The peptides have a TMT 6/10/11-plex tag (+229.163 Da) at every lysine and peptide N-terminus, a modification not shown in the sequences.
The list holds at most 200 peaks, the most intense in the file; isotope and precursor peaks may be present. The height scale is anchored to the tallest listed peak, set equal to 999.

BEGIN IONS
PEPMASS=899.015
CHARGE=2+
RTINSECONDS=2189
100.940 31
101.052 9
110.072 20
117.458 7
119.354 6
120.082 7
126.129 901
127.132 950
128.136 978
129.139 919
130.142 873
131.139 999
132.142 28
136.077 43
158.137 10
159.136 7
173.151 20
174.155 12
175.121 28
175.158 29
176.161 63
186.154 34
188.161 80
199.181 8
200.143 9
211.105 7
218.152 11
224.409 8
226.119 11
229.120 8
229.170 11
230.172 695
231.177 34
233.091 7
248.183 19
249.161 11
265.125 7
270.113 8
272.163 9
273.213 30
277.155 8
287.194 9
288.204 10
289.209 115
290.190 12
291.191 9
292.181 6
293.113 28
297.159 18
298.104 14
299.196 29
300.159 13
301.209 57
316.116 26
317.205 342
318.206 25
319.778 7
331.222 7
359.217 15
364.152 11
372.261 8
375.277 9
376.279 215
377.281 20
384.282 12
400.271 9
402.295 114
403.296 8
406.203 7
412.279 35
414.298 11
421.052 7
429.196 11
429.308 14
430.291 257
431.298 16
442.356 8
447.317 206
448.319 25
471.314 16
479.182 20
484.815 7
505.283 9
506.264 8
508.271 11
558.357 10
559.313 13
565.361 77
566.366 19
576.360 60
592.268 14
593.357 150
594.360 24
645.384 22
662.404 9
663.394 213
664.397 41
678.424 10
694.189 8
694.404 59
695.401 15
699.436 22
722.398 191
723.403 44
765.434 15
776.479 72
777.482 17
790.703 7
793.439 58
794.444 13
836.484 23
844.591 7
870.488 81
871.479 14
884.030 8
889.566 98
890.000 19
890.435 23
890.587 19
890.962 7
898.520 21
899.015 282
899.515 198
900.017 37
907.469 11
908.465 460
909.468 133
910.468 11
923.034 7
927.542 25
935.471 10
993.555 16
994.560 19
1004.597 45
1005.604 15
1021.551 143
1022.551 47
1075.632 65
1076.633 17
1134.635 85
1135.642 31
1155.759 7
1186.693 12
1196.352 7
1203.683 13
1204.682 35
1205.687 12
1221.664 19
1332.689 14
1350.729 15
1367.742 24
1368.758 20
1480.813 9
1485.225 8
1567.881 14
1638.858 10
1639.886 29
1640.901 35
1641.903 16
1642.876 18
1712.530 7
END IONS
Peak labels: 376.28 y1 +K; 447.32 y2 +A; 576.36 y3 +E; 663.39 y4 +S; 776.48 y5 +I; 889.57 y6 +L; 1004.60 y7 +D; 1075.63 y8 +A; 1204.68 y9 +E; 1367.74 y10 +Y; 1480.81 y11 +L; 317.21 b1 +S; 430.29 b2 +L; 593.36 b3 +Y; 722.40 b4 +E; 793.44 b5 +A; 908.47 b6 +D; 1021.55 b7 +L; 1134.64 b8 +I; 1221.66 b9 +S; 429.31 y2-H2O; 558.36 y3-H2O; 645.38 y4-H2O; 412.28 b2-H2O; 1332.69 b10-H2O; 289.21 a1; 402.30 a2; 565.36 a3; 694.40 a4; 993.56 a7; 890.00 parent-H2O++; 899.02 parent++; 229.12 int DL; 249.16 int LY-CO; 277.16 int LY; 293.11 int YE; 298.10 int EAD-H2O; 300.16 int ADL; 316.12 int EAD; 364.15 int YEA; 406.20 int LYE; 479.18 int YEAD; 136.08 imm Y; 230.17 tag ion; 126.13 reporter; 127.13 reporter; 128.14 reporter; 129.14 reporter; 130.14 reporter; 131.14 reporter; 132.14 reporter M+1; 231.18 tag ion M+1; 318.21 b1 M+1; 377.28 y1 M+1; 403.30 a2 M+1; 431.30 b2 M+1; 448.32 y2 M+1; 566.37 a3 M+1; 594.36 b3 M+1; 664.40 y4 M+1; 695.40 a4 M+1; 723.40 b4 M+1; 777.48 y5 M+1; 794.44 b5 M+1; 899.52 parent++ M+1; 900.02 parent++ M+2; 909.47 b6 M+1; 910.47 b6 M+2; 994.56 a7 M+1; 1005.60 y7 M+1; 1022.55 b7 M+1; 1076.63 y8 M+1; 1135.64 b8 M+1; 1205.69 y9 M+1
Top hit: SLYEADLISEAK
How sure: 0.99
Next best: none in contention
Modifications: only the fixed ones | Monoisotopic mass: 1795.9973 Da | Matched intensity: 89%

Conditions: Peptides were generated by digestion with trypsin. Fragmentation = HCD.